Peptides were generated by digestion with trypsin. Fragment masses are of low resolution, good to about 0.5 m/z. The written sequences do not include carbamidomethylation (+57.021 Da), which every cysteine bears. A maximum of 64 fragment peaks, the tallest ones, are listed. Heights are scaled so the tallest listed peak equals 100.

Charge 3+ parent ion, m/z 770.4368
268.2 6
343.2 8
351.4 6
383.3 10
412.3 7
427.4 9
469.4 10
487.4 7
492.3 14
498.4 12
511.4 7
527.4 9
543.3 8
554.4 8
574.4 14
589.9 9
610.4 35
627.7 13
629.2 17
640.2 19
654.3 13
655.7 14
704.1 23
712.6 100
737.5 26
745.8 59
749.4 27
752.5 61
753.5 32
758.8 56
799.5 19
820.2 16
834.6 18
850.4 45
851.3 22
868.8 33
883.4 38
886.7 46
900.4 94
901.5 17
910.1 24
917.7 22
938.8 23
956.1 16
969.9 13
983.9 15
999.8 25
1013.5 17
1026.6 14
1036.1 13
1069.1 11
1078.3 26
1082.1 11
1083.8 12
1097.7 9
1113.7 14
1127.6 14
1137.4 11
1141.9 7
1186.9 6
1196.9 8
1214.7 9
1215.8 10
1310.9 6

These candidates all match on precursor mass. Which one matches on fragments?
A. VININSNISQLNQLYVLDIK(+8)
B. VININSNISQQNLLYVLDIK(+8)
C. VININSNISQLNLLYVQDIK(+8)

Answer: C (VININSNISQLNLLYVQDIK(+8)).

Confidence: very high
Fragment ions:
268.2	y2 +IK(+8)
383.3	y3 +D
511.4	y4 +Q
610.4	y5 +V
886.7	y7 +LY
999.8	y8 +L
1113.7	y9 +N
554.4	b5
868.8	b8 +SNI
1083.8	b10 +SQ
1196.9	b11 +L
1310.9	b12 +N
712.6	b13^2 +L
850.4	b15^2 +LY
900.4	b16^2 +V
1078.3	b19^2 +QDI
737.5	b7-H2O
412.3	a4